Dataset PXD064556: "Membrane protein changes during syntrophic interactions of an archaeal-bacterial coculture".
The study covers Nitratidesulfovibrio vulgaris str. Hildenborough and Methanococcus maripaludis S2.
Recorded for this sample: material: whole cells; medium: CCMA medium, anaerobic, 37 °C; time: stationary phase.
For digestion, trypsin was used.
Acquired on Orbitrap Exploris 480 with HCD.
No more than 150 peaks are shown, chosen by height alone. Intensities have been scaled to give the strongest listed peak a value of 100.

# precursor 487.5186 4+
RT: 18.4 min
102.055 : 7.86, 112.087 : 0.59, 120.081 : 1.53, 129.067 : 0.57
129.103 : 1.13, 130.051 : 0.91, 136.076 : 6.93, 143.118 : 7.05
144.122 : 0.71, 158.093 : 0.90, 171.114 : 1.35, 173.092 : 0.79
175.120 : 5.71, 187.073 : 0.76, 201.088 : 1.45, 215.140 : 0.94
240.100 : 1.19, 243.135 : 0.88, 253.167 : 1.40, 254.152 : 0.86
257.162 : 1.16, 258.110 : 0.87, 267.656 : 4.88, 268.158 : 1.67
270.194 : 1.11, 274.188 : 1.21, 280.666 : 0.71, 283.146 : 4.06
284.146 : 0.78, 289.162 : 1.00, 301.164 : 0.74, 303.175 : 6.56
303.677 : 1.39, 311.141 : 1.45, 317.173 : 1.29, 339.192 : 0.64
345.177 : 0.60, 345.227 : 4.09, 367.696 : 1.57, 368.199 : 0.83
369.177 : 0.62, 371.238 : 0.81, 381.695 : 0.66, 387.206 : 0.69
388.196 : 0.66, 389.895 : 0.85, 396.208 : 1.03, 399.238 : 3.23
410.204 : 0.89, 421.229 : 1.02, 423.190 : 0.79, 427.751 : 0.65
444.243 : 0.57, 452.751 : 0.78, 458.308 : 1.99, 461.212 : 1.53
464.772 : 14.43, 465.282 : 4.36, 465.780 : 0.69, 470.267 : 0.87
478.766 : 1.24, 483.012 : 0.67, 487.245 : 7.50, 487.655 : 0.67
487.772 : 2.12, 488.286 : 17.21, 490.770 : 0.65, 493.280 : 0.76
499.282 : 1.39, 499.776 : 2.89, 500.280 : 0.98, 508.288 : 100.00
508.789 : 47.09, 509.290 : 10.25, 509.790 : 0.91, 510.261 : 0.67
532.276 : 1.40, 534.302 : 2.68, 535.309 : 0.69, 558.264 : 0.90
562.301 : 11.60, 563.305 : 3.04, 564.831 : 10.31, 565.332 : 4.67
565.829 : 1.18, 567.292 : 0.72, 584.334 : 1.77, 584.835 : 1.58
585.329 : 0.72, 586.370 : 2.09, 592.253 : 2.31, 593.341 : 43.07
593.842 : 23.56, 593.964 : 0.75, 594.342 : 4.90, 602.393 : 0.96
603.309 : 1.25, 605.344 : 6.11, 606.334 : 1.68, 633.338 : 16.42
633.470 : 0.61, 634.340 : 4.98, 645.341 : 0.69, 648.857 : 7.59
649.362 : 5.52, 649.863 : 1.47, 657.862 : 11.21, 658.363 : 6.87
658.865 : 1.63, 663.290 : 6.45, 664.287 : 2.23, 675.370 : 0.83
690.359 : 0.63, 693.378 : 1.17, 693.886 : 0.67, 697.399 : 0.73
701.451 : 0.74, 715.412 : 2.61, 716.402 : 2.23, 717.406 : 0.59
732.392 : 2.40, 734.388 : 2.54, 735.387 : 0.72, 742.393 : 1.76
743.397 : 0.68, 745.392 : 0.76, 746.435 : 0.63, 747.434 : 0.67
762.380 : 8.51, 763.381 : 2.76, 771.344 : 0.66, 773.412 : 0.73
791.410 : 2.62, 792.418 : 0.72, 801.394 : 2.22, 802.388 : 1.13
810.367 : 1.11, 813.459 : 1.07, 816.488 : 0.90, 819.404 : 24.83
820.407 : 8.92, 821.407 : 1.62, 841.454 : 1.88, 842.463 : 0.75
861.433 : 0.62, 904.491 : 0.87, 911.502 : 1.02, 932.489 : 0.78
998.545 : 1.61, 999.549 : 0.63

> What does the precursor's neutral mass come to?
Multiplying (m/z − 1.00728) by 4 gives a neutral mass of 1946.045 Da.

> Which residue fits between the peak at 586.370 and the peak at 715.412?
A gap of 129.042 fits glutamate (E), residue mass 129.043.

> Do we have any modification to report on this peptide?
No, nothing to report.

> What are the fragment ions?
y1 +R at 175.120; y2 +V at 274.188; y3 +A at 345.227; y4 +L at 458.308; y5 +Q at 586.370; y6 +E at 715.412; y8++ +GR at 464.772; y9++ +S at 508.288; y9+++ at 339.192; y10++ +I at 564.831; y11++ +G at 593.341; y12++ +E at 657.862; y13++ +A at 693.378; b2 +LR at 270.194; b3 +E at 399.238; b4 +Y at 562.301; b5 +A at 633.338; b5++ at 317.173; b6 +E at 762.380; b6++ at 381.695; b7 +G at 819.404; b7++ at 410.204; b8 +I at 932.489; b9++ +S at 510.261; y1-NH3 at 158.093; y2-NH3 at 257.162; y6-H2O at 697.399; y7-NH3++ at 427.751; y8-NH3 at 911.502; y9-NH3 at 998.545; y9-H2O++ at 499.282; y9-NH3++ at 499.776; y11-H2O++ at 584.334; y12-H2O++ at 648.857; b2-NH3 at 253.167; b7-H2O at 801.394; a3 at 371.238; a4 at 534.302; a5 at 605.344; a6 at 734.388; a7 at 791.410; a8 at 904.491; precursor-H2O++++ at 483.012; int. GI-CO at 143.118; int. GI at 171.114; int. AE-CO at 173.092; int. EG at 187.073; int. AE at 201.088; int. EQ-H2O at 240.100; int. EQ at 258.110; int. SGR at 301.164; imm. E at 102.055; imm. R-NH3 at 112.087; imm. Y at 136.076; int. GI-CO M+1 at 144.122; y9-NH3++ M+1 at 500.280; y9++ M+1 at 508.789; y9++ M+2 at 509.290; y9++ M+3 at 509.790; a4 M+1 at 535.309; b4 M+1 at 563.305; y10++ M+1 at 565.332; y10++ M+2 at 565.829; y11-H2O++ M+1 at 584.835; y11++ M+1 at 593.842; y11++ M+2 at 594.342; b5 M+1 at 634.340; y12-H2O++ M+1 at 649.362; y12-H2O++ M+2 at 649.863; y12++ M+1 at 658.363; y12++ M+2 at 658.865; y13++ M+1 at 693.886; a6 M+1 at 735.387; b6 M+1 at 763.381; a7 M+1 at 792.418; b7 M+1 at 820.407; b7 M+2 at 821.407; y9-NH3 M+1 at 999.549

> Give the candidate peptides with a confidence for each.
LREYAEGISGREQLAVR (0.99)

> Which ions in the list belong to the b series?
b2, b3, b4, b5, b6, b7, b8 and b9.

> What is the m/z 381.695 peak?
The m/z 381.695 peak is b6++, meaning the first 6 residues (LREYAE), charge 2+.

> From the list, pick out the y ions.
y1, y2, y3, y4, y5, y6, y8, y9, y10, y11, y12 and y13.

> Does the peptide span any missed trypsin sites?
The missed-cleavage count is 2, with no cut after R2 and R11.